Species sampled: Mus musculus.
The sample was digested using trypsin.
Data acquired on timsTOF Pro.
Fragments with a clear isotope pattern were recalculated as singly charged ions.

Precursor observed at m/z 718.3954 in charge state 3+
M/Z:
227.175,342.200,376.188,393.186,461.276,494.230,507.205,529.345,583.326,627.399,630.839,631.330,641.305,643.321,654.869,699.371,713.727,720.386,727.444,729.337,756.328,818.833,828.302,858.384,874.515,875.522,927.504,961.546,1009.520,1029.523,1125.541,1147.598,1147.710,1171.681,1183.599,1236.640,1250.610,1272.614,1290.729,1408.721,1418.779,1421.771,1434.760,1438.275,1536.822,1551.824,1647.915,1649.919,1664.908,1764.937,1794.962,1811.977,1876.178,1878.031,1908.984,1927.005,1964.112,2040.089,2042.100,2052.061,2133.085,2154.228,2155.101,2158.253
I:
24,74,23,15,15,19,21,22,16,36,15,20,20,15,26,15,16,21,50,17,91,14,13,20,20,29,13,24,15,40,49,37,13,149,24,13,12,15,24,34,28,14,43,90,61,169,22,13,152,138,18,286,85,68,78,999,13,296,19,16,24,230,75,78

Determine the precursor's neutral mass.
2152.164 Da = 3 × (m/z − 1.00728).

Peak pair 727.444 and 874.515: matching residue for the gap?
Gap 147.071: phenylalanine (F), residue mass 147.068.

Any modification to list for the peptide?
No, there is none to report.

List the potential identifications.
LLDFLDQHPISFTPLIQR
P(correct): 0.99

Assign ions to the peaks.
ion	m/z
y4	529.345
y6	727.444
y7	874.515
y8	961.546
y10	1171.681
y11^2+	654.869
y13	1551.824
y14	1664.908
y15	1811.977
y16	1927.005
y17	2040.089
b2	227.175
b3	342.200
y11-H2O	1290.729
y12-H2O	1418.779
y15-NH3	1794.962
y16-H2O	1908.984
b6-H2O	699.371
b11-H2O^2+	631.330
b12-H2O	1408.721
int. LDF	376.188

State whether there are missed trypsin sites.
None were missed.